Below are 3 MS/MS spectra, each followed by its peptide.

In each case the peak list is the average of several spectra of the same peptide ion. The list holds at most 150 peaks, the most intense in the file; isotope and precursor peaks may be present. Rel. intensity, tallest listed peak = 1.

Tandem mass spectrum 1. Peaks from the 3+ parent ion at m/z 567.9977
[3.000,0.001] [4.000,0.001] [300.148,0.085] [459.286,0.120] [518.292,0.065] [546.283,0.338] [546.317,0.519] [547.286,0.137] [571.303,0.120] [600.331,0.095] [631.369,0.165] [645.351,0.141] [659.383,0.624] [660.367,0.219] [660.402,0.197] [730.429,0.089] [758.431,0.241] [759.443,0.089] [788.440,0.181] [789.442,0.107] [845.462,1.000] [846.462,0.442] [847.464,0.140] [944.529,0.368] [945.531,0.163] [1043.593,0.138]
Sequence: LFVGEIVVGEISALQK, probability 0.99
Modified residues: none
Calculated mass: 1700.9713 Da
Peaks accounted for: 459.286 y4; 546.317 y5; 788.440 y7; 845.462 y8; 944.529 y9; 546.283 b5; 758.431 b7; 518.292 a5; 300.148 internal GEI; 547.286 b5 13C; 759.443 b7 13C; 789.442 y7 13C; 846.462 y8 13C; 847.464 y8 13C2; 945.531 y9 13C

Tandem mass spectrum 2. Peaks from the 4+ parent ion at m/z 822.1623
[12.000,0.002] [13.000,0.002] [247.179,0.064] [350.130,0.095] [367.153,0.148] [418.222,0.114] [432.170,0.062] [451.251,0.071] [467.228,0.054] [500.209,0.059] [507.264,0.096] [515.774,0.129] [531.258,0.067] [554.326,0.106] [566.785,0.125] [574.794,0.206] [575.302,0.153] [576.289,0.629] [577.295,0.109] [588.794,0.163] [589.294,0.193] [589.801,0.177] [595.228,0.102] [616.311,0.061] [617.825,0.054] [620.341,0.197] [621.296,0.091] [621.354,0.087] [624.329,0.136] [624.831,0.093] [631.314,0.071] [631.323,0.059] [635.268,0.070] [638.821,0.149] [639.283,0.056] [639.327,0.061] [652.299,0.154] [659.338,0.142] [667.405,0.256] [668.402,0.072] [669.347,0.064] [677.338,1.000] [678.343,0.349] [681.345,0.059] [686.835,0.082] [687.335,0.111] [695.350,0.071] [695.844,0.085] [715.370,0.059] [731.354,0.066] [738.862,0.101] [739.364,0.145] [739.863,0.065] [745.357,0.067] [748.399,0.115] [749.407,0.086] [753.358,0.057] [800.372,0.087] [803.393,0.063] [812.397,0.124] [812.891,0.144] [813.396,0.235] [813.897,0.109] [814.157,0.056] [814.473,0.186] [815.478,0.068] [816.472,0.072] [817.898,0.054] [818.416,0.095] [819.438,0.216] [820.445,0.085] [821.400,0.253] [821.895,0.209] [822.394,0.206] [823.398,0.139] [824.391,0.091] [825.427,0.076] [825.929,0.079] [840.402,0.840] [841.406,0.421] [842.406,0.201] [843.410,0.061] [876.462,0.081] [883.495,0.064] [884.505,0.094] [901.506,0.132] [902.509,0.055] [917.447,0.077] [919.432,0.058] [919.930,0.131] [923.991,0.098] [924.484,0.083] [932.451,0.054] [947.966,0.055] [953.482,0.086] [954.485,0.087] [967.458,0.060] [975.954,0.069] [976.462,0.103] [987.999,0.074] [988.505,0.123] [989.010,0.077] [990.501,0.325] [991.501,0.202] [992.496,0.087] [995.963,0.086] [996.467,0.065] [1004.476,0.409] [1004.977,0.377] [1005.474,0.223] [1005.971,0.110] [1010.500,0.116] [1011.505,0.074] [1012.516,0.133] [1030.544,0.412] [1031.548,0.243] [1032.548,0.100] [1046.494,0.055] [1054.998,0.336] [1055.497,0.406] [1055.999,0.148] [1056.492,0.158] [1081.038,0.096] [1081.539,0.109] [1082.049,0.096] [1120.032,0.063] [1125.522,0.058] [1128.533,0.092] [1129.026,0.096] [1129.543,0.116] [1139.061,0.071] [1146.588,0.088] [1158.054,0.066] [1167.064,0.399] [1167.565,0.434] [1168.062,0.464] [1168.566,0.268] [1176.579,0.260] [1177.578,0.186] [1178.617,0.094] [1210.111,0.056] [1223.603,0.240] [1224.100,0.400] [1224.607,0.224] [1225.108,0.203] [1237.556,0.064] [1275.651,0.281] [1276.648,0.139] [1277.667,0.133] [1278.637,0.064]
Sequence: KPLSQIFSEFTGGTRPVEGEDGLYTGTGDVK, probability 0.99
Modified residues: none
Calculated mass: 3284.6201 Da
Peaks accounted for: 418.222 y4; 576.289 y6; 677.338 y7; 840.402 y8; 953.482 y9; 1010.500 y10; 1125.522 y11; 975.954 y19(2+); 1004.476 y20(2+); 1054.998 y21(2+); 1128.533 y22(2+); 554.326 b5; 667.405 b6; 814.473 b7; 901.506 b8; 451.251 b8(2+); 1030.544 b9; 515.774 b9(2+); 1278.637 b11; 825.427 b15(2+); 987.999 b18(2+); 1081.038 b20(2+); 1167.064 b22(2+); 1223.603 b23(2+); 659.338 y7-H2O; 1237.556 y12-NH3; 967.458 y19-NH3(2+); 995.963 y20-NH3(2+); 1046.494 y21-NH3(2+); 1120.032 y22-NH3(2+); 883.495 b8-H2O; 1012.516 b9-H2O; 507.264 b9-NH3(2+); 631.323 b11-NH3(2+); 738.862 b14-NH3(2+); 1129.543 b21-H2O(2+); 1158.054 b22-H2O(2+); 817.898 parent-NH3(4+); 577.295 y6 13C; 668.402 b6 13C; 678.343 y7 13C; 739.364 b14-NH3(2+) 13C; 739.863 b14-NH3(2+) 13C2; 815.478 b7 13C; 825.929 b15(2+) 13C; 841.406 y8 13C; 842.406 y8 13C2; 843.410 y8 13C3; 902.509 b8 13C; 954.485 y9 13C; 976.462 y19(2+) 13C; 988.505 b18(2+) 13C; 989.010 b18(2+) 13C2; 996.467 y20-NH3(2+) 13C; 1004.977 y20(2+) 13C; 1005.474 y20(2+) 13C2; 1005.971 y20(2+) 13C3; 1011.505 y10 13C; 1031.548 b9 13C; 1032.548 b9 13C2; 1055.497 y21(2+) 13C; 1055.999 y21(2+) 13C2; 1056.492 y21(2+) 13C3; 1081.539 b20(2+) 13C; 1082.049 b20(2+) 13C2; 1129.026 y22(2+) 13C; 1167.565 b22(2+) 13C; 1168.062 b22(2+) 13C2; 1168.566 b22(2+) 13C3; 1224.100 b23(2+) 13C; 1224.607 b23(2+) 13C2; 1225.108 b23(2+) 13C3

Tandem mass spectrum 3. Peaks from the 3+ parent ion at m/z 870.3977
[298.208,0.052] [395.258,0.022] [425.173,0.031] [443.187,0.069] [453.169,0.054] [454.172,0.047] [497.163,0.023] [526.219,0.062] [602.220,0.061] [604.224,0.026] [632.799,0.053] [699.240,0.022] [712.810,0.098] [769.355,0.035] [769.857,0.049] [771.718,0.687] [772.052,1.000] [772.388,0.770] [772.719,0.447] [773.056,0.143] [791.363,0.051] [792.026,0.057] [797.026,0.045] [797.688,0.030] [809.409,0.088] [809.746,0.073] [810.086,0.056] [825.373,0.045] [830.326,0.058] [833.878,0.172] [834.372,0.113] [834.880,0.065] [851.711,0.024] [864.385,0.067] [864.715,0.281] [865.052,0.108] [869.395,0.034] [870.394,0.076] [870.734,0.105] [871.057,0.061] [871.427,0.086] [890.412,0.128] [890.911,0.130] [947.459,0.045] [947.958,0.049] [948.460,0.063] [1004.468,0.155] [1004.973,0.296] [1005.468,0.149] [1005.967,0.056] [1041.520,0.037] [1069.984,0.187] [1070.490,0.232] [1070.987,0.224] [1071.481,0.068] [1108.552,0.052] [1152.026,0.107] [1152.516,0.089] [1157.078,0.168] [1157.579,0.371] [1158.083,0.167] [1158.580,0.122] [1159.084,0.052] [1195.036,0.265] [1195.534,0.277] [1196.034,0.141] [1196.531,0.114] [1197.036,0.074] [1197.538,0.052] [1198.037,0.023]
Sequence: GYSYMDLIEIC(cam)PDKLENYEEK, probability 0.90
Modified residues: carbamidomethylation on C11
Calculated mass: 2608.1713 Da
Peaks accounted for: 632.799 y10(2+); 712.810 y11(2+); 769.355 y12(2+); 833.878 y13(2+); 890.412 y14(2+); 1004.468 y16(2+); 1069.984 y17(2+); 1195.036 y19(2+); 797.026 y19(3+); 602.220 b5; 830.326 b7; 453.169 b4-H2O; 699.240 b6-H2O; 864.385 parent-H2O(3+); 864.715 parent-NH3(3+); 870.394 parent(3+); 497.163 internal SYMD; 769.857 y12(2+) 13C; 834.372 y13(2+) 13C; 834.880 y13(2+) 13C2; 865.052 parent-NH3(3+) 13C; 870.734 parent(3+) 13C; 871.057 parent(3+) 13C2; 890.911 y14(2+) 13C; 1004.973 y16(2+) 13C; 1005.468 y16(2+) 13C2; 1005.967 y16(2+) 13C3; 1070.490 y17(2+) 13C; 1070.987 y17(2+) 13C2; 1071.481 y17(2+) 13C3; 1195.534 y19(2+) 13C; 1196.034 y19(2+) 13C2; 1196.531 y19(2+) 13C3

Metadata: The sample was obtained from Zea mays. Acquired with CID fragmentation.